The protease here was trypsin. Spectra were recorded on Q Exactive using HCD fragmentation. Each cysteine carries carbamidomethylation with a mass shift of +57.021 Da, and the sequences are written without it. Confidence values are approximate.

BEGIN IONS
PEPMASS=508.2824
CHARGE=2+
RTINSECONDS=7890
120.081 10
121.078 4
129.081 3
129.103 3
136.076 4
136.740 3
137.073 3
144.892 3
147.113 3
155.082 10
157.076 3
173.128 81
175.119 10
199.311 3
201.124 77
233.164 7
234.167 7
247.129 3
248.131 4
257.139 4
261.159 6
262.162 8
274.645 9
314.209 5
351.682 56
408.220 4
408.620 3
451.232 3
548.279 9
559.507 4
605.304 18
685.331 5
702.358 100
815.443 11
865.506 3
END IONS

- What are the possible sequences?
  SILPGPFER
Est. probability: 99%
Could also be: -

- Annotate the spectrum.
  120.081	imm(F)
155.082	internal PG
173.128	a2
175.119	y1
201.124	b2
274.645	y4^2+
314.209	b3
351.682	y6^2+
408.220	y7^2+
451.232	y3
548.279	y4
605.304	y5
685.331	y6-NH3
702.358	y6
815.443	y7

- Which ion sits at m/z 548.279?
  The signal at m/z 548.279 is annotated y4: the last 4 residues (PFER), charge 1+.

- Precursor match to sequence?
  The m/z calculates to 508.2822, so the error is +0.4 ppm.

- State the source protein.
  X8 domain-containing protein (LOC112275017, A9T438), residues 321 to 329; it is shared, with other genes numbering 2.